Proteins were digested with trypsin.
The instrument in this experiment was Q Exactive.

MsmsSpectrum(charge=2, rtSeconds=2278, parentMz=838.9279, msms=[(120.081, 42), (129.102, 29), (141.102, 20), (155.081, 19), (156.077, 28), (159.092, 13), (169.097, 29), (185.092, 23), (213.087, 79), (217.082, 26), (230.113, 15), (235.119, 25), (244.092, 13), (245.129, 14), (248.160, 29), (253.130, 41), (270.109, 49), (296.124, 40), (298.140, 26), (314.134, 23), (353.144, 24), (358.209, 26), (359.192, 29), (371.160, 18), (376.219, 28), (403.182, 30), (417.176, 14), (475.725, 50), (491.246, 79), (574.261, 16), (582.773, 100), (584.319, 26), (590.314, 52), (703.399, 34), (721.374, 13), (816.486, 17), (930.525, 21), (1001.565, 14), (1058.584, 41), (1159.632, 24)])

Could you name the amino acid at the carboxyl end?
Lysine, written K.

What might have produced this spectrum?
FGPDTTGANLLVDQTK
Confidence: 99%
Other possibilities: none in contention

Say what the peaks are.
immonium F: 120.08
y1-18: 129.10
TGA internal: 230.11
y2: 248.16
GPD internal: 270.11
PDT-18 internal: 296.12
PDT internal: 314.13
y3-18: 358.21
y3-17: 359.19
y3: 376.22
b4: 417.18
y4: 491.25
y5: 590.31
y6: 703.40
y7: 816.49
y8: 930.53
y9: 1001.57
y10: 1058.58
y11: 1159.63